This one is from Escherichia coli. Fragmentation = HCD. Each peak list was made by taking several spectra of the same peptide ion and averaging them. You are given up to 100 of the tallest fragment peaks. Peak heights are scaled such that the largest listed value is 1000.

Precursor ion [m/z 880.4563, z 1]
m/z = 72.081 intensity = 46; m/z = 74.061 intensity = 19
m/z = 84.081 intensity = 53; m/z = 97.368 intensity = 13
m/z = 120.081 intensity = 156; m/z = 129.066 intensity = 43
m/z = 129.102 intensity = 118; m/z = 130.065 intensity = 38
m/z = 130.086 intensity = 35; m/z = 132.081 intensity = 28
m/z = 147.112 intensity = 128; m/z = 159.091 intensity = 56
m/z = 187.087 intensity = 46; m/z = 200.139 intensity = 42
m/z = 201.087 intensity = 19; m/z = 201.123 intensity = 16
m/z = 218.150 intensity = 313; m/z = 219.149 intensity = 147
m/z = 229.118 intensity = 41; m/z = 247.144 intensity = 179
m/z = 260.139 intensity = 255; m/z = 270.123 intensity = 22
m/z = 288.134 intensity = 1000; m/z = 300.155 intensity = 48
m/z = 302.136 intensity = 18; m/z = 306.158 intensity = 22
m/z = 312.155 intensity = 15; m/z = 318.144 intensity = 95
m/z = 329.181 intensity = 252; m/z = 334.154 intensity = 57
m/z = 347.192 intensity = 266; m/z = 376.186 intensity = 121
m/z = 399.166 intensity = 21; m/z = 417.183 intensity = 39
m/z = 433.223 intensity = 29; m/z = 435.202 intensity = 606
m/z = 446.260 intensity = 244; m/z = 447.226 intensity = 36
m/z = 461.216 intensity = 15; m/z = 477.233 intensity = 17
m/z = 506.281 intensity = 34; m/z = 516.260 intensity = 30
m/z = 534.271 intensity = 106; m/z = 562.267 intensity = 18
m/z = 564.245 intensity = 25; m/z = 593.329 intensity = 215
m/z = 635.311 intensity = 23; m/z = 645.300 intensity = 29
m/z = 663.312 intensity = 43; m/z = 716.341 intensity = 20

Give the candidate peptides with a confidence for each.
TWFVEAK (near certain)

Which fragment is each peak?
72.081 -> imm(V); 74.061 -> a1; 84.081 -> imm(K-NH3); 120.081 -> imm(F); 129.102 -> y1-H2O; 147.112 -> y1; 159.091 -> imm(W); 200.139 -> y2-H2O; 201.087 -> EA internal; 201.123 -> VE-CO internal; 218.150 -> y2; 219.149 -> FV-CO internal; 229.118 -> VE internal; 247.144 -> FV internal; 260.139 -> a2; 288.134 -> b2; 300.155 -> VEA internal; 306.158 -> WF-CO internal; 329.181 -> y3-H2O; 334.154 -> WF internal; 347.192 -> y3; 376.186 -> FVE internal; 433.223 -> WFV internal; 435.202 -> b3; 446.260 -> y4; 447.226 -> FVEA internal; 506.281 -> a4; 516.260 -> b4-H2O; 534.271 -> b4; 562.267 -> WFVE internal; 593.329 -> y5; 635.311 -> a5; 645.300 -> b5-H2O; 663.312 -> b5; 716.341 -> b6-H2O